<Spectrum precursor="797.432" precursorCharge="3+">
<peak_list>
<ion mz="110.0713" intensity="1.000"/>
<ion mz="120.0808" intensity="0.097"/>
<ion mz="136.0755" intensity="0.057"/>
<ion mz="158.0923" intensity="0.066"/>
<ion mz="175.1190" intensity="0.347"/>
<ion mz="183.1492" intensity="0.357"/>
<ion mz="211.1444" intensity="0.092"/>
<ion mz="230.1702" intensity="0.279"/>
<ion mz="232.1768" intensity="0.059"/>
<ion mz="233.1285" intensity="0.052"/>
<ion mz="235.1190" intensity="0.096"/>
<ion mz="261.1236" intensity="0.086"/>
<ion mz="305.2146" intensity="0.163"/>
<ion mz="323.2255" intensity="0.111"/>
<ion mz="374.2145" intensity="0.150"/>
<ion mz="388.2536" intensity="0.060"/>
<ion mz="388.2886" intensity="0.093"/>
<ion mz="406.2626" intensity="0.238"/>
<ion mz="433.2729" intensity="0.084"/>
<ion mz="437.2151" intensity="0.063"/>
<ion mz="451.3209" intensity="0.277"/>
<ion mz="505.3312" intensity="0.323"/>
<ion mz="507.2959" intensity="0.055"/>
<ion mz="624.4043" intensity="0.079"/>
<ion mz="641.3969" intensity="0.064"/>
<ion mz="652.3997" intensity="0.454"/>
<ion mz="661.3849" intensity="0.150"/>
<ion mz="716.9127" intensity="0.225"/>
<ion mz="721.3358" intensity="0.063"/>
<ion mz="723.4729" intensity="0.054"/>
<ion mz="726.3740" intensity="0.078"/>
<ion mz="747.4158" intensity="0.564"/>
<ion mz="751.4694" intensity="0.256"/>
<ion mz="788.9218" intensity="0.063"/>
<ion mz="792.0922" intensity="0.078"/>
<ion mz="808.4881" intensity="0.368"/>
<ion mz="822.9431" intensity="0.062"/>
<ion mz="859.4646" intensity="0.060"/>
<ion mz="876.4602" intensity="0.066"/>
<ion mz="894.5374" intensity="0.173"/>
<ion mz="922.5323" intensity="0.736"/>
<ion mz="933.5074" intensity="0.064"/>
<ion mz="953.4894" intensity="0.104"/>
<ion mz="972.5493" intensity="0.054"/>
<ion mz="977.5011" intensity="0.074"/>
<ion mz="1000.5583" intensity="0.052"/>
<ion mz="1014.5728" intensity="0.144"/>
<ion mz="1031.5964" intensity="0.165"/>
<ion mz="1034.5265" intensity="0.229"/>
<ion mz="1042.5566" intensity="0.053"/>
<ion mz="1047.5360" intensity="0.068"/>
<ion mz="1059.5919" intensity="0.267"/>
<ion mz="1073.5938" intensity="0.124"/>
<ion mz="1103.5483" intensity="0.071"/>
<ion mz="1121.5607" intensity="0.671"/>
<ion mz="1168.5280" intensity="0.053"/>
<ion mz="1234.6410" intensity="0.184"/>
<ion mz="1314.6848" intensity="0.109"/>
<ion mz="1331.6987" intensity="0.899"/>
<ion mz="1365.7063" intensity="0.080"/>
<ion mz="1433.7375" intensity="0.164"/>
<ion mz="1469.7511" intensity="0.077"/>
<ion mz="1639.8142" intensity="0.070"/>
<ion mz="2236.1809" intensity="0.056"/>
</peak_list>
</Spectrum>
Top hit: [TMTpro]-TVFVGNHPISGTEPYIAQR
P(correct): 99%
Mods: a TMTpro tag on the N-terminus; Theoretical neutral mass: 2389.2715 Da; Bonds covered: 15 of 18; From protein: Phospholipid-transporting ATPase 11C (Atp11c, Q9QZW0); Precursor neutral mass: 2389.274 Da
Marked peaks: 110.07 = H immonium; 120.08 = F immonium; 136.08 = Y immonium; 158.09 = y1-NH3; 175.12 = y1; 183.15 = PI-CO internal; 211.14 = PI internal; 233.13 = PY-CO internal; 235.12 = HP internal; 261.12 = PY internal; 305.21 = intact tag; 374.21 = y3; 406.26 = b1; 505.33 = b2; 624.40 = a3; 652.40 = b3; 723.47 = a4; 726.37 = y13-NH3++; 747.42 = y6; 751.47 = b4; 808.49 = b5; 876.46 = y7; 894.54 = a6; 922.53 = b6; 977.50 = y8; 1031.60 = a7; 1034.53 = y9; 1042.56 = b7-NH3; 1059.59 = b7; 1103.55 = y10-H2O; 1121.56 = y10; 1234.64 = y11; 1331.70 = y12; 1639.81 = y15

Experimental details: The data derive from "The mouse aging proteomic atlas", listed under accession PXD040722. Material from Mus musculus was analysed. Conditions of this sample: strain: C57BL/6J; genotype: wild type; mixed in run: ages 6, 15, 24 and 30 months. Proteolytic enzyme: trypsin. Measured on Orbitrap Fusion Lumos.